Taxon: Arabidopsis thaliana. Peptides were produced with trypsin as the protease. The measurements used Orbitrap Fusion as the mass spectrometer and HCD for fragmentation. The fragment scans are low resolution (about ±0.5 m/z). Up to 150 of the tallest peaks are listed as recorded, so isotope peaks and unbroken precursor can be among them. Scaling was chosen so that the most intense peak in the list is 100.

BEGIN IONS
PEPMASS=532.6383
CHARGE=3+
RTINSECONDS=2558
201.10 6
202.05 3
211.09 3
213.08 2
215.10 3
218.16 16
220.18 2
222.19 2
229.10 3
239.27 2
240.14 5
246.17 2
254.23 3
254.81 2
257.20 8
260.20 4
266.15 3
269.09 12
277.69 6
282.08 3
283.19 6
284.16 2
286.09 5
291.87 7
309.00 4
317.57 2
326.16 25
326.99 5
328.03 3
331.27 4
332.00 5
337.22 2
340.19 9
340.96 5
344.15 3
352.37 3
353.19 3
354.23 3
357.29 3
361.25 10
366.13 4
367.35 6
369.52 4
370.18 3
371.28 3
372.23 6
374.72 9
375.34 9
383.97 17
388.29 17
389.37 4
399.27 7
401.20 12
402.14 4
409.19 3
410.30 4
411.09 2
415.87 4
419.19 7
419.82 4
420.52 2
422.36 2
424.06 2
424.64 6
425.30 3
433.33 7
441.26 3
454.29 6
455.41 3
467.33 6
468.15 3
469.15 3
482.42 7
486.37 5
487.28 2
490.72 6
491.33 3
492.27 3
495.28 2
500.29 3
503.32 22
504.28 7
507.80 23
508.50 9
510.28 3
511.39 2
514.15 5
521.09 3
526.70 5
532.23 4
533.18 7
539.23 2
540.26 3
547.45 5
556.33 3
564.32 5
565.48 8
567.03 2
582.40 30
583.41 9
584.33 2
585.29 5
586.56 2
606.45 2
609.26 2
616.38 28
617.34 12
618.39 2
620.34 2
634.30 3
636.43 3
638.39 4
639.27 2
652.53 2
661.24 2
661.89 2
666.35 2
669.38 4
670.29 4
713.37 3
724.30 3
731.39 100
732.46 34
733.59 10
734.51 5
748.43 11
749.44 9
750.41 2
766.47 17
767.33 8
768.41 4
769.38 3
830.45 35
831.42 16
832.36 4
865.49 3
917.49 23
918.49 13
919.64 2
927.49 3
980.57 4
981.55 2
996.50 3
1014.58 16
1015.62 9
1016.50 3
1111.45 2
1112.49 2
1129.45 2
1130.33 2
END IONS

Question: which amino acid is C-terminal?
Lysine, i.e. K.

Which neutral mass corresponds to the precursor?
Neutral mass = 3 × (m/z − 1.00728) = 1594.893 Da.

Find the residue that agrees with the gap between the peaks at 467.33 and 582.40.
Gap 115.07: aspartate (D), residue mass 115.03.

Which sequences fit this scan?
{"KKPIDPSVDLDGIAK": "near certain"}

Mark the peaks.
y2 +AK	218.16
y3 +I	331.27
y4 +G	388.29
y5 +D	503.32
y6 +L	616.38
y7 +D	731.39
y8 +V	830.45
y9 +S	917.49
y10 +P	1014.58
y10^2	507.80
b2 +KK	257.20
b4 +PI	467.33
b5 +D	582.40
b6^2 +P	340.19
b7 +S	766.47
b7^2	383.97
b8 +V	865.49
b9 +D	980.57
b7-H2O	748.43
b7-H2O^2	374.72
y4 isotope	389.37
b4 isotope	468.15
y5 isotope	504.28
b5 isotope	583.41
y6 isotope	617.34
y7 isotope	732.46
b7 isotope	767.33
y8 isotope	831.42
y9 isotope	918.49
b9 isotope	981.55
y10 isotope	1015.62

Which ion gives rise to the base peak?
m/z 731.39 corresponds to y7, i.e. the last 7 residues (DLDGIAK), charge 1+.

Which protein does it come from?
Cell division control protein 48 homolog C (CDC48C, Q9SS94), residues 710 to 724; the same sequence is also encoded elsewhere (other genes: 3).

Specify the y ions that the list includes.
y2, y3, y4, y5, y6, y7, y8, y9 and y10.

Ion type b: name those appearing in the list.
b2, b4, b5, b6, b7, b8 and b9.